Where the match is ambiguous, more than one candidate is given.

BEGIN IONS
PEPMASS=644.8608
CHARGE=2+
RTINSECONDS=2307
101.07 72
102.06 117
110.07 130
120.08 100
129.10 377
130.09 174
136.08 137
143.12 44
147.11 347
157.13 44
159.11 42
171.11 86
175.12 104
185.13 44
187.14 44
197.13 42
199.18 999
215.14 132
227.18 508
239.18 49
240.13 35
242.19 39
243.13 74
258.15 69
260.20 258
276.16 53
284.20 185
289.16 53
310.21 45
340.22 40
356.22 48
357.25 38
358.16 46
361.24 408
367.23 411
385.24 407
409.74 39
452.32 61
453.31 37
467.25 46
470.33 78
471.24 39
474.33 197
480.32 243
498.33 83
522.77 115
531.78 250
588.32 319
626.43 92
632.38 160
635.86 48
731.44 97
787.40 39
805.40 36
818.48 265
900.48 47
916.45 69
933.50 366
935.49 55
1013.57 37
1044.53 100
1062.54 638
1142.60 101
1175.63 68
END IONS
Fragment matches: 102.06 [Imm-E], 129.10 [y_1-H2O+], 130.09 [y_1-NH3+], 147.11 [y_1+], 199.18 [a_2+], 215.14 [internal-LE-CO], 227.18 [b_2+], 243.13 [internal-LE], 258.15 [y_2-H2O+], 276.16 [y_2+], 356.22 [b_3+], 358.16 [internal-LED], 409.74 [y_7++], 467.25 [y_8++], 471.24 [b_4+], 522.77 [y_9-H2O++], 531.78 [y_9++], 588.32 [y_10++], 632.38 [y_5+], 635.86 [p-H2O++], 731.44 [y_6+], 818.48 [y_7+], 900.48 [b_8+], 933.50 [y_8+], 1013.57 [b_9+], 1044.53 [y_9-H2O+], 1062.54 [y_9+], 1142.60 [b_10+], 1175.63 [y_10+]
Top candidate: LLEDSVSRLEK 99%
Mods: none | Chemical formula: C55H97N15O20 | Backbone bonds with an ion: 9 of 10 | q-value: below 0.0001 | From protein: Paralemmin-1 (PALM, O75781) | Position in protein: 83-93 | Taxon: Homo sapiens | Order not fixed by the main ion series: S7-R8

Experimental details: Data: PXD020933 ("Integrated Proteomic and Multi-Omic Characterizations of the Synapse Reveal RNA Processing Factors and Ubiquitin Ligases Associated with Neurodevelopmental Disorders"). The study's record names Homo sapiens and Mus musculus. Recorded for this sample: strain: hiPSC-derived induced neurons; material: induced neurons; time: 3 weeks; extract: postsynaptic density fraction. Protease for the digest: trypsin. Spectra were recorded on Q Exactive using HCD fragmentation.